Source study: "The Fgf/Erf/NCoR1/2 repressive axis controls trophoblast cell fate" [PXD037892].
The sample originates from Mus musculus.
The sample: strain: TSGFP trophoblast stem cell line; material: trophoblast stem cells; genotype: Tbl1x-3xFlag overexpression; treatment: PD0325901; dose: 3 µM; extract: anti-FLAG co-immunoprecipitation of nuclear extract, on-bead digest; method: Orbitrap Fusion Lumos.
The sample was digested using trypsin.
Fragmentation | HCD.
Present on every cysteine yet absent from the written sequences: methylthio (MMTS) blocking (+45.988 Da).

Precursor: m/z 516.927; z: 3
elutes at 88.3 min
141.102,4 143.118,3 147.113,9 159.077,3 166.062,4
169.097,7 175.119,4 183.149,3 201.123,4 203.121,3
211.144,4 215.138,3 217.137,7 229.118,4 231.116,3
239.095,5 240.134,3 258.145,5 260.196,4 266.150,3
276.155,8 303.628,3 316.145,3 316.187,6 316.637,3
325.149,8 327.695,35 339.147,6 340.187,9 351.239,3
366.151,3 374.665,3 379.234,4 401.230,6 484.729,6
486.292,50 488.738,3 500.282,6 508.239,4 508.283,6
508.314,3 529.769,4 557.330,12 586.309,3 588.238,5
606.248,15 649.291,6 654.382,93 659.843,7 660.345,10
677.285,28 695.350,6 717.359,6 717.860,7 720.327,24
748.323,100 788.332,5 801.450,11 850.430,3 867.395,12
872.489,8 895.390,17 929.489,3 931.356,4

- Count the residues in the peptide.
  Residue count: 14.

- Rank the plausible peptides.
  1. CRVNSAAFPAPIEK (secure)

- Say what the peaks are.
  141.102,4[internal-PA-CO] 143.118,3[?] 147.113,9[y1] 159.077,3[internal-SA] 166.062,4[?]
169.097,7[internal-PA] 175.119,4[?] 183.149,3[internal-PI-CO] 201.123,4[?] 203.121,3[?]
211.144,4[internal-PI] 215.138,3[?] 217.137,7[?] 229.118,4[?] 231.116,3[?]
239.095,5[?] 240.134,3[?] 258.145,5[y2-H2O] 260.196,4[?] 266.150,3[internal-PAP]
276.155,8[y2] 303.628,3[b5++] 316.145,3[?] 316.187,6[?] 316.637,3[?]
325.149,8[?] 327.695,35[y6++] 339.147,6[b6++] 340.187,9[internal-PIE] 351.239,3[?]
366.151,3[b7-NH3++] 374.665,3[b7++] 379.234,4[internal-PAPI] 401.230,6[y7++] 484.729,6[?]
486.292,50[y4] 488.738,3[?] 500.282,6[?] 508.239,4[?] 508.283,6[?]
508.314,3[?] 529.769,4[?] 557.330,12[y5] 586.309,3[?] 588.238,5[b5-H2O]
606.248,15[b5] 649.291,6[a6] 654.382,93[y6] 659.843,7[?] 660.345,10[?]
677.285,28[b6] 695.350,6[?] 717.359,6[?] 717.860,7[?] 720.327,24[a7]
748.323,100[b7] 788.332,5[?] 801.450,11[y7] 850.430,3[?] 867.395,12[a8]
872.489,8[y8] 895.390,17[b8] 929.489,3[?] 931.356,4[?]

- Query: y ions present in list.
  y1, y2, y4, y5, y6, y7 and y8.

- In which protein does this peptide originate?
  Ig gamma-1 chain C region, membrane-bound form (Ighg1, P01869), residues 198 to 211 (shared; other genes: 4).

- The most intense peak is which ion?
  The peak at m/z 748.323 belongs to b7, i.e. the first 7 residues (CRVNSAA), charge 1+.